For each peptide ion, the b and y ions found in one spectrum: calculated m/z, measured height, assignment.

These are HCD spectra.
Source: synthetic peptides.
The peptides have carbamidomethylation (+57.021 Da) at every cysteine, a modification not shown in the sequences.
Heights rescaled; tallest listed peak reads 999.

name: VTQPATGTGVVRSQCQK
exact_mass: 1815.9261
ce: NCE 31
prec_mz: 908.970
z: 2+
mzs: [147.113, 329.182, 650.293, 660.838, 744.883, 806.394, 808.912, 905.462, 1061.552, 1162.600, 1219.621, 1320.669, 1391.706, 1488.759]
intensities: [69, 64, 77, 129, 999, 107, 148, 93, 124, 149, 293, 212, 86, 679]
ion: ["y1", "b3", "y5", "y12++", "y14++", "y6", "y15++", "y7", "y9", "y10", "y11", "y12", "y13", "y14"]

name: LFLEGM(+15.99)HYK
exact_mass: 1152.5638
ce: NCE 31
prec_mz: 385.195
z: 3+
mzs: [147.113, 261.160, 310.176, 326.150, 390.671, 447.235, 520.747, 594.270, 651.292, 780.334, 893.419]
intensities: [246, 490, 353, 76, 98, 455, 54, 55, 843, 999, 188]
ion: ["y1", "b2", "y2", "y5++", "y6++", "y3", "y8++", "y4", "y5", "y6", "y7"]

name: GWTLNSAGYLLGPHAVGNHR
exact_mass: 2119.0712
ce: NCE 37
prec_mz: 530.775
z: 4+
mzs: [175.119, 244.108, 312.178, 345.156, 395.707, 444.233, 472.744, 483.242, 529.286, 582.311, 585.828, 653.348, 667.360, 695.871, 731.389, 774.905, 790.407, 831.927, 887.459, 888.469, 944.481, 1057.565]
intensities: [430, 547, 67, 139, 545, 367, 737, 367, 999, 466, 553, 839, 184, 452, 87, 112, 243, 64, 358, 161, 677, 261]
ion: ["y1", "b2", "y2", "b3", "y7++", "y8++", "y9++", "y4", "y10++", "y5", "y11++", "y6", "y12++", "y13++", "y14++", "y15++", "y7", "y16++", "y8", "y17++", "y9", "y10"]

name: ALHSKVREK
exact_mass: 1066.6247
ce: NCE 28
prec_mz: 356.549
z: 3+
mzs: [147.113, 185.128, 442.259, 498.801, 531.325, 659.420, 746.452]
intensities: [427, 135, 999, 209, 250, 121, 444]
ion: ["y1", "b2", "y7++", "y8++", "y4", "y5", "y6"]

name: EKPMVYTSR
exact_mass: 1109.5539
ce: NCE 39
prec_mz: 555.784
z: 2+
mzs: [175.119, 258.145, 262.151, 363.199, 427.215, 526.262, 625.330, 756.371, 853.424]
intensities: [97, 18, 31, 56, 86, 226, 393, 315, 999]
ion: ["y1", "b2", "y2", "y3", "y7++", "y4", "y5", "y6", "y7"]

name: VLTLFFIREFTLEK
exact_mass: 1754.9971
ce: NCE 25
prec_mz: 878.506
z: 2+
mzs: [147.113, 213.160, 276.155, 314.207, 389.239, 427.292, 490.287, 637.356, 665.364, 684.390, 721.906, 766.398, 772.430, 828.972, 922.499, 990.614, 1035.583, 1119.656, 1182.652, 1266.724, 1329.720, 1367.772, 1442.804, 1480.856, 1543.852, 1609.899]
intensities: [946, 428, 712, 689, 496, 218, 488, 331, 234, 148, 268, 140, 846, 402, 433, 199, 498, 216, 679, 522, 639, 246, 126, 724, 353, 999]
ion: ["y1", "b2", "y2", "b3", "y3", "b4", "y4", "y5", "y10++", "b11++", "y11++", "y6", "y12++", "y13++", "y7", "b8", "y8", "b9", "y9", "b10", "y10", "b11", "y11", "b12", "y12", "b13"]

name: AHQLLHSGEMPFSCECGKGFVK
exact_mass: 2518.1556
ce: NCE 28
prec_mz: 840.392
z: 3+
mzs: [147.113, 209.103, 337.162, 450.246, 487.246, 552.766, 563.330, 586.265, 601.293, 674.827, 700.389, 708.326, 773.846, 795.418, 862.880, 910.394, 924.461, 973.485, 978.924, 1035.453, 1035.466, 1084.491, 1092.008, 1104.526, 1137.498, 1156.037, 1171.523, 1187.032, 1318.592, 1348.647, 1415.645]
intensities: [247, 690, 305, 370, 730, 521, 310, 229, 137, 106, 119, 999, 167, 155, 116, 253, 164, 345, 687, 313, 313, 239, 336, 704, 160, 474, 444, 164, 184, 114, 605]
ion: ["y1", "b2", "b3", "b4", "b9++", "b10++", "b5", "y10++", "b11++", "b12++", "b6", "y12++", "y13++", "y7", "b15++", "y16++", "y8", "b9", "y17++", "b18++", "y18++", "y9", "y19++", "b10", "b20++", "y20++", "y10", "b21++", "y11", "b12", "y12"]

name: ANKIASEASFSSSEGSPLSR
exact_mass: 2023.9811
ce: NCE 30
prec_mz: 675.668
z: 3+
mzs: [175.119, 186.087, 236.648, 262.151, 314.182, 373.196, 427.266, 436.727, 472.288, 498.303, 510.261, 553.777, 559.320, 585.336, 616.341, 714.378, 745.384, 785.415, 832.416, 872.447, 919.448, 920.458, 1006.480, 1019.516, 1106.548, 1153.548, 1240.580]
intensities: [109, 51, 83, 110, 72, 68, 98, 46, 442, 146, 28, 48, 195, 32, 999, 98, 410, 96, 487, 244, 408, 198, 358, 62, 43, 71, 38]
ion: ["y1", "b2", "y4++", "y2", "b3", "y7++", "b4", "b9++", "y4", "b5", "b10++", "b11++", "y5", "b6", "y6", "b7", "y7", "b8", "y8", "b9", "y9", "y18++", "y10", "b10", "b11", "y11", "y12"]

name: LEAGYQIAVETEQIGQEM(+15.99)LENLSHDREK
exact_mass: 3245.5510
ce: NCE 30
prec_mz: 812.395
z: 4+
mzs: [147.113, 243.134, 314.171, 371.193, 432.257, 499.754, 534.256, 547.283, 564.276, 567.934, 605.628, 620.818, 648.314, 662.314, 684.342, 694.335, 725.011, 758.857, 771.374, 775.398, 822.886, 846.436, 851.397, 862.422, 884.458, 907.939, 945.504, 971.968, 998.501, 1036.489, 1074.547, 1087.013, 1127.544, 1151.534, 1175.594, 1201.069, 1236.587, 1240.628, 1293.129, 1432.695, 1701.786]
intensities: [23, 267, 59, 35, 85, 18, 68, 47, 18, 17, 51, 16, 18, 242, 36, 61, 17, 118, 97, 188, 77, 181, 999, 16, 31, 377, 106, 180, 51, 125, 60, 226, 37, 174, 25, 131, 137, 15, 50, 26, 18]
ion: ["y1", "b2", "b3", "b4", "y3", "y8++", "b5", "y4", "y9++", "y14+++", "y15+++", "y10++", "y16+++", "b6", "y5", "y11++", "y18+++", "y12++", "y6", "b7", "y13++", "b8", "y14++", "y22+++", "y7", "y15++", "b9", "y16++", "y8", "y17++", "b10", "y18++", "y9", "y19++", "b11", "y20++", "y21++", "y10", "y22++", "b13", "y14"]

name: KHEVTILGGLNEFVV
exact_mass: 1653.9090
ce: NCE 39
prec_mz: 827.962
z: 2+
mzs: [118.086, 217.155, 266.161, 395.204, 411.248, 439.758, 468.269, 494.272, 524.811, 581.833, 595.320, 646.354, 708.404, 821.488, 878.509, 935.531, 1048.615, 1162.658, 1291.700]
intensities: [149, 432, 470, 239, 45, 42, 380, 366, 170, 278, 358, 282, 608, 611, 252, 999, 446, 178, 245]
ion: ["y1", "y2", "b2", "b3", "b7++", "b8++", "b9++", "b4", "b10++", "b11++", "b5", "b12++", "b6", "b7", "b8", "b9", "b10", "b11", "b12"]

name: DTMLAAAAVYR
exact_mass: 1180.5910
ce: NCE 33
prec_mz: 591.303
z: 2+
mzs: [175.119, 217.082, 338.182, 348.122, 437.251, 461.206, 508.288, 532.244, 579.325, 650.362, 721.399, 834.483, 965.524]
intensities: [134, 142, 63, 177, 41, 95, 143, 46, 289, 681, 999, 355, 97]
ion: ["y1", "b2", "y2", "b3", "y3", "b4", "y4", "b5", "y5", "y6", "y7", "y8", "y9"]